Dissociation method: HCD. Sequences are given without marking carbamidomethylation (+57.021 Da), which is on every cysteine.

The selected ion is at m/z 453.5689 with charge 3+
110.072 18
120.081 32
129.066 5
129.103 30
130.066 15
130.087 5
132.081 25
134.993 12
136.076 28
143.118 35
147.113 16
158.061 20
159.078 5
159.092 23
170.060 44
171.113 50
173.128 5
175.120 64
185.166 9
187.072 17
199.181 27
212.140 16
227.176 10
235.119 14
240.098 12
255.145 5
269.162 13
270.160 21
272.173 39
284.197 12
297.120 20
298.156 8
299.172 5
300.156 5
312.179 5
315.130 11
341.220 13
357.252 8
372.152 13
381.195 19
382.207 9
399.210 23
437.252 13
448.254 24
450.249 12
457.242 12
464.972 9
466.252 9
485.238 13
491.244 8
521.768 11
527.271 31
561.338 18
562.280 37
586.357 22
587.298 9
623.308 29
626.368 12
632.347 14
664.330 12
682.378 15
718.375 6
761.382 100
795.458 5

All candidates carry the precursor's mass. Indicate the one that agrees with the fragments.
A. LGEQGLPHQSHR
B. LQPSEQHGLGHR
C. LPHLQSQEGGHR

Final answer: A, LGEQGLPHQSHR.

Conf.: secure
Identified fragments:
110.072: immonium H
143.118: a2
171.113: b2
175.120: y1
297.120: internal GEQ-H2O
299.172: internal QGL
300.156: b3
312.179: y2
315.130: internal GEQ
372.152: internal GEQG
381.195: y6^2
399.210: y3
457.242: y8-H2O^2
466.252: y8^2
485.238: b5
521.768: y9-NH3^2
527.271: y4
623.308: y11^2
664.330: y5
761.382: y6